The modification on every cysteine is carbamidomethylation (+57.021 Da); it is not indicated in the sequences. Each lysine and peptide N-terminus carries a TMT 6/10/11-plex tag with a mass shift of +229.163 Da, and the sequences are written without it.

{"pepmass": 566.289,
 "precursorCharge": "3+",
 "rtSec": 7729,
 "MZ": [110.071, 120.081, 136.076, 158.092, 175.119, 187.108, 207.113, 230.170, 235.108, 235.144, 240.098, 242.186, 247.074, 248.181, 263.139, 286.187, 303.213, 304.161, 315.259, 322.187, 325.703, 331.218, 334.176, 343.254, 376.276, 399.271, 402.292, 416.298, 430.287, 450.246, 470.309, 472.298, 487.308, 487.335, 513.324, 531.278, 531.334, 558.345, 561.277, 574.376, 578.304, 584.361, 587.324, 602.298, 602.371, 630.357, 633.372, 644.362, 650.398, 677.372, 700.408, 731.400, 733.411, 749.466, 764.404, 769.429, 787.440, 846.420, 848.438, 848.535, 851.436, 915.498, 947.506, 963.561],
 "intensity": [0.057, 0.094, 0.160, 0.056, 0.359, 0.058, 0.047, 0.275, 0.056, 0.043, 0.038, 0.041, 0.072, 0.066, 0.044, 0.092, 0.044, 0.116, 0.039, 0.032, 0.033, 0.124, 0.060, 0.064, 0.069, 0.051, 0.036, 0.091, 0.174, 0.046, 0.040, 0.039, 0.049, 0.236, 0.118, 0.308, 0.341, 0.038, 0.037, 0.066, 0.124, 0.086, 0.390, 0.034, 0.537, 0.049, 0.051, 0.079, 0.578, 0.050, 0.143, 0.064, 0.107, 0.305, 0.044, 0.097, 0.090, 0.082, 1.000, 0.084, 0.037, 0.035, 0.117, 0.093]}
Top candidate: WDISDSSVQQFR [99%]
Modified residues: only the fixed ones
Formula: C72[13C]4H114N19[15N]O24
Calculated mass: 1695.8419 Da
Bonds covered: 10 of 11
Observed mass: 1695.845 Da
Fragment matches:
175.119: y(1)
322.187: y(2)
450.246: y(3)
578.304: y(4)
677.372: y(5)
764.404: y(6)
851.436: y(7)
531.278: b(2)
644.362: b(3)
731.400: b(4)
846.420: b(5)
158.092: y(1)-NH3
561.277: y(4)-NH3
120.081: immonium F
230.170: whole tag

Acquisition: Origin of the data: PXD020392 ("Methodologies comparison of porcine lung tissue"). Taxon: Sus scrofa domesticus. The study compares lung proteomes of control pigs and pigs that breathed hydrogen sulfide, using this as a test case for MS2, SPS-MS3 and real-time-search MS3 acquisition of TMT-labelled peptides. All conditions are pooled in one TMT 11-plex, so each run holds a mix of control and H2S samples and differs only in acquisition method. Sample details: material: lung tissue; tmt mix: control and hydrogen sulfide inhalation lung samples; fraction: fraction 4. Protein cleavage by trypsin. Instrument and fragmentation method: Orbitrap Fusion Lumos, HCD.